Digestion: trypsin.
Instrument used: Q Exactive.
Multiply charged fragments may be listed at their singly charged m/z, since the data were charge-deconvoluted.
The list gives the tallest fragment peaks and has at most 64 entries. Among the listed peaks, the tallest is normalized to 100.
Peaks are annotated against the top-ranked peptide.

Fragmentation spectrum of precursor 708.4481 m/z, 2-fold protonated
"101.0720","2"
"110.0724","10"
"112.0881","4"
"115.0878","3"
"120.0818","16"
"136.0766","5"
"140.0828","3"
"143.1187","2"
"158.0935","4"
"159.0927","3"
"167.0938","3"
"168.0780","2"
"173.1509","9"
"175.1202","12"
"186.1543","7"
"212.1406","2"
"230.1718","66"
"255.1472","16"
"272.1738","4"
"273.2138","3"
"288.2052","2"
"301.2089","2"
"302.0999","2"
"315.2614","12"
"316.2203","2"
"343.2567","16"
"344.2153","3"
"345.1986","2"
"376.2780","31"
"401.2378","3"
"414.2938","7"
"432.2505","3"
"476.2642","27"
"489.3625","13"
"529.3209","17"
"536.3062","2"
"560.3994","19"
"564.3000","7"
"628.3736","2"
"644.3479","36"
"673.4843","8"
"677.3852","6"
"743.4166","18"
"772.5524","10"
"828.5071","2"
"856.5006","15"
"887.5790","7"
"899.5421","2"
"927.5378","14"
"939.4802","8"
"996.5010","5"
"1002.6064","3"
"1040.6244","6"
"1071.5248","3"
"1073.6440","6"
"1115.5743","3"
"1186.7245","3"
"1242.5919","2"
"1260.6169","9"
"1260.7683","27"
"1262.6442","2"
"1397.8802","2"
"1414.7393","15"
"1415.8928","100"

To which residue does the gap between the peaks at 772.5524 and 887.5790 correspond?
Peak-to-peak difference 115.0266; matches aspartate (D), residue mass 115.0269.

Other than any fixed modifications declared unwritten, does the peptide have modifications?
Yes. Reportable: a TMT 6/10/11-plex tag on the N-terminus and a TMT 6/10/11-plex tag on K9.

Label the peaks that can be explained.
376.2780 = y1 +K(tmt) | 489.3625 = y2 +I | 560.3994 = y3 +A | 673.4843 = y4 +I | 772.5524 = y5 +V | 887.5790 = y6 +D | 1002.6064 = y7 +D | 1073.6440 = y8 +A | 343.2567 = b1 +(tmt)-L | 414.2938 = b2 +A | 529.3209 = b3 +D | 644.3479 = b4 +D | 743.4166 = b5 +V | 856.5006 = b6 +I | 927.5378 = b7 +A | 1040.6244 = b8 +I | 315.2614 = a1 | 828.5071 = a6 | 899.5421 = a7 | 1415.8928 = precursor | 302.0999 = int(ADD) | 230.1718 = intact tag

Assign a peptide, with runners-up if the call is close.
(tmt)-LADDVIAIK(tmt)
Match probability: 99%

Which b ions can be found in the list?
b1, b2, b3, b4, b5, b6, b7 and b8.